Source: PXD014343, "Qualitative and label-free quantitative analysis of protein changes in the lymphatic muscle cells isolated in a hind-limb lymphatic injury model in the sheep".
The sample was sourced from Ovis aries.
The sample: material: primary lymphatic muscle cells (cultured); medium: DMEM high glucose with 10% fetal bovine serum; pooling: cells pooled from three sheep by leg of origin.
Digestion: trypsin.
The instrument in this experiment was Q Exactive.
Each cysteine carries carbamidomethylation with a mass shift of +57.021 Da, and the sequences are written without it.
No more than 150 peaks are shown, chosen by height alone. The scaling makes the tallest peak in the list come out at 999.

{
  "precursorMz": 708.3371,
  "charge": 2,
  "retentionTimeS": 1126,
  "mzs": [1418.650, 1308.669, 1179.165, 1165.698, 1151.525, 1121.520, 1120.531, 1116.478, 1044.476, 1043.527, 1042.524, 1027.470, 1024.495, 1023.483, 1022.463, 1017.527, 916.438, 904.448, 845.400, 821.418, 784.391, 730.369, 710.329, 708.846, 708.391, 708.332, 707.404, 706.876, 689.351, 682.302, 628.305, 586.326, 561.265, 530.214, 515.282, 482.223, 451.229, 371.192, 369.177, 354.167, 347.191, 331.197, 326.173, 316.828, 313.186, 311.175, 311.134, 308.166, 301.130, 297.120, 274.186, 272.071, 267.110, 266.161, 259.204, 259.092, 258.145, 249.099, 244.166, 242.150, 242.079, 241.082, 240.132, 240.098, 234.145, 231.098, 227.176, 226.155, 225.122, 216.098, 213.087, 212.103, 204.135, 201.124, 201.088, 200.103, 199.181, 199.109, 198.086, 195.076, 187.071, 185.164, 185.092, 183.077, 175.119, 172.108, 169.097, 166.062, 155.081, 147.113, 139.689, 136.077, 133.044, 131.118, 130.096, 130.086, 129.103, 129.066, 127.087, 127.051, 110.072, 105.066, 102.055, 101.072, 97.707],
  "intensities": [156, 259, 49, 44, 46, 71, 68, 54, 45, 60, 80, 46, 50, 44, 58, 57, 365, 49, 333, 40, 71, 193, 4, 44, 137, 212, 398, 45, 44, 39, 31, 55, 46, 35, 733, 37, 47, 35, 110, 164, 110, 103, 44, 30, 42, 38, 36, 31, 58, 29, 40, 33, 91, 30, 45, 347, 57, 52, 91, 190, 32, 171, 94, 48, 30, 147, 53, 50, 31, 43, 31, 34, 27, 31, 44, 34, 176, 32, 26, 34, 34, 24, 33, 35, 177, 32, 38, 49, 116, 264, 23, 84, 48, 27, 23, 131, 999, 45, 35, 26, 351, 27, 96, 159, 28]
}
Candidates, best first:
1. EELQAN(+0.98)GSAPAAEK: confident
Modified residues: deamidation on N6 | Elemental formula: C58H94N16O25 | Mass error: +1.4 ppm | Matched intensity: 50% | Backbone bonds with an ion: 8 of 13 | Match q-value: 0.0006 | Measured neutral mass: 1414.660 Da | Order not fixed by the main ion series: L3-Q4, G7-S8, P10-A11, A12-E13
Assigned peaks:
y(1)-H2O	129.103
y(5)	515.282
y(10)	916.438
b(2)	259.092
y(9)	845.400
y(1)	147.113
precursor^2	708.332
y(8)	730.369
b(2)-H2O	241.082
b(3)-H2O	354.167
imm Q	101.072
a(2)	231.098
y(1)-NH3	130.086
y(3)	347.191
PAAE internal	369.177
a(1)	102.055
APA internal	240.132
y(2)-H2O	258.145
y(6)	586.326
y(11)-NH3	1027.470
GSA internal	216.098
LQA internal	313.186
b(4)-H2O	482.223
ELQ internal	371.192
GSA-H2O internal	198.086